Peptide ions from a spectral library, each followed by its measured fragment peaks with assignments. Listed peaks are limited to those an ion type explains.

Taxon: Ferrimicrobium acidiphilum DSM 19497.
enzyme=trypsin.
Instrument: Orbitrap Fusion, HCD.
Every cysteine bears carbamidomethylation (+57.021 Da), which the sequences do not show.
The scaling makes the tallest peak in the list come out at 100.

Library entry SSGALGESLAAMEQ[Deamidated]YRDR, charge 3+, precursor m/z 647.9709
- mass_to_charge=157.061, intensity=2, ann=b2-H2O+
- mass_to_charge=175.072, intensity=3, ann=b2+
- mass_to_charge=175.119, intensity=3, ann=y1+
- mass_to_charge=214.082, intensity=6, ann=b3-H2O+
- mass_to_charge=216.099, intensity=2, ann=internal SGA
- mass_to_charge=232.093, intensity=6, ann=b3+
- mass_to_charge=275.136, intensity=5, ann=a4+
- mass_to_charge=285.121, intensity=3, ann=b4-H2O+
- mass_to_charge=303.130, intensity=10, ann=b4+
- mass_to_charge=388.220, intensity=3, ann=a5+
- mass_to_charge=398.202, intensity=2, ann=b5-H2O+
- mass_to_charge=416.214, intensity=5, ann=b5+
- mass_to_charge=570.759, intensity=2, ann=y9++
- mass_to_charge=571.261, intensity=2, ann=y9++ isotope
- mass_to_charge=641.969, intensity=5, ann=parent-H2O+++
- mass_to_charge=670.818, intensity=14, ann=y11++
- mass_to_charge=735.339, intensity=12, ann=y12++
- mass_to_charge=754.844, intensity=2, ann=y13-H2O++
- mass_to_charge=763.849, intensity=100, ann=y13++
- mass_to_charge=820.391, intensity=47, ann=y14++
- mass_to_charge=855.907, intensity=10, ann=y15++
- mass_to_charge=884.420, intensity=42, ann=y16++
- mass_to_charge=927.940, intensity=2, ann=y17++
- mass_to_charge=1123.478, intensity=2, ann=y9-NH3+
Assignment confidence: probable, 90%

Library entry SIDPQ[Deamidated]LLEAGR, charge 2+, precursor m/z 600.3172
- mass_to_charge=173.129, intensity=63, ann=a2+
- mass_to_charge=175.119, intensity=2, ann=y1+
- mass_to_charge=185.092, intensity=4, ann=internal DP-CO
- mass_to_charge=199.108, intensity=3, ann=internal PQ[Deamidated]-CO
- mass_to_charge=201.124, intensity=21, ann=b2+
- mass_to_charge=213.087, intensity=3, ann=internal DP
- mass_to_charge=227.103, intensity=10, ann=internal PQ[Deamidated]
- mass_to_charge=229.119, intensity=3, ann=internal ID
- mass_to_charge=232.141, intensity=2, ann=y2+
- mass_to_charge=243.132, intensity=1, ann=internal Q[Deamidated]L
- mass_to_charge=303.178, intensity=10, ann=y3+
- mass_to_charge=316.151, intensity=13, ann=b3+
- mass_to_charge=340.188, intensity=6, ann=internal PQ[Deamidated]L
- mass_to_charge=342.131, intensity=10, ann=internal DPQ[Deamidated]
- mass_to_charge=432.221, intensity=16, ann=y4+
- mass_to_charge=433.743, intensity=3, ann=y8-H2O++
- mass_to_charge=442.747, intensity=42, ann=y8++
- mass_to_charge=455.215, intensity=5, ann=internal IDPQ[Deamidated]
- mass_to_charge=500.261, intensity=6, ann=y9++
- mass_to_charge=545.306, intensity=30, ann=y5+
- mass_to_charge=582.313, intensity=2, ann=internal PQ[Deamidated]LLE
- mass_to_charge=655.335, intensity=1, ann=b6+
- mass_to_charge=658.390, intensity=32, ann=y6+
- mass_to_charge=769.420, intensity=3, ann=y7-H2O+
- mass_to_charge=787.433, intensity=17, ann=y7+
- mass_to_charge=867.460, intensity=2, ann=y8-NH3+
- mass_to_charge=884.485, intensity=100, ann=y8+
- mass_to_charge=981.497, intensity=2, ann=y9-H2O+
- mass_to_charge=999.512, intensity=60, ann=y9+
Assignment confidence: confident, 99%

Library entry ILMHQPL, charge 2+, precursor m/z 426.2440
- mass_to_charge=110.071, intensity=26, ann=imm H
- mass_to_charge=199.181, intensity=66, ann=a2+
- mass_to_charge=227.175, intensity=19, ann=b2+
- mass_to_charge=229.155, intensity=38, ann=y2+
- mass_to_charge=339.203, intensity=17, ann=y3-H2O+
- mass_to_charge=357.217, intensity=10, ann=y3+
- mass_to_charge=382.191, intensity=26, ann=internal LMH
- mass_to_charge=397.166, intensity=100, ann=internal MHQ
- mass_to_charge=494.274, intensity=9, ann=y4+
- mass_to_charge=495.271, intensity=10, ann=b4+
- mass_to_charge=510.251, intensity=53, ann=internal LMHQ
- mass_to_charge=623.341, intensity=10, ann=b5+
- mass_to_charge=625.308, intensity=10, ann=y5+
- mass_to_charge=721.371, intensity=12, ann=y6-NH3+
- mass_to_charge=738.401, intensity=13, ann=y6+
Assignment confidence: confident, 98%

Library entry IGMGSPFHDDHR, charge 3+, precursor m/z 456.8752
- mass_to_charge=143.117, intensity=9, ann=a2+
- mass_to_charge=145.061, intensity=9, ann=internal GS
- mass_to_charge=171.112, intensity=9, ann=b2+
- mass_to_charge=175.119, intensity=18, ann=y1+
- mass_to_charge=246.092, intensity=14, ann=internal GMG
- mass_to_charge=312.179, intensity=100, ann=y2+
- mass_to_charge=368.119, intensity=11, ann=internal HDD
- mass_to_charge=462.212, intensity=38, ann=y7++
- mass_to_charge=505.728, intensity=15, ann=y8++
- mass_to_charge=534.241, intensity=24, ann=y9++
- mass_to_charge=534.739, intensity=26, ann=y9++ isotope
- mass_to_charge=599.762, intensity=22, ann=y10++
- mass_to_charge=612.241, intensity=11, ann=internal PFHDD
- mass_to_charge=619.263, intensity=14, ann=y11-H2O++
- mass_to_charge=628.269, intensity=55, ann=y11++
- mass_to_charge=628.771, intensity=70, ann=y11++ isotope
- mass_to_charge=679.295, intensity=21, ann=y5+
- mass_to_charge=923.410, intensity=44, ann=y7+
Assignment confidence: confident, 99%

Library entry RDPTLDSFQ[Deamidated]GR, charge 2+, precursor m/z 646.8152
- mass_to_charge=157.109, intensity=8, ann=y1-H2O+
- mass_to_charge=232.140, intensity=34, ann=y2+
- mass_to_charge=272.135, intensity=94, ann=b2+
- mass_to_charge=595.283, intensity=71, ann=y5+
- mass_to_charge=637.812, intensity=12, ann=parent-H2O++
- mass_to_charge=638.303, intensity=68, ann=parent-NH3++
- mass_to_charge=698.347, intensity=66, ann=b6+
- mass_to_charge=710.309, intensity=10, ann=y6+
- mass_to_charge=1021.494, intensity=100, ann=y9+
- mass_to_charge=1061.487, intensity=63, ann=b9+
- mass_to_charge=1136.527, intensity=20, ann=y10+
Assignment confidence: confident, 98%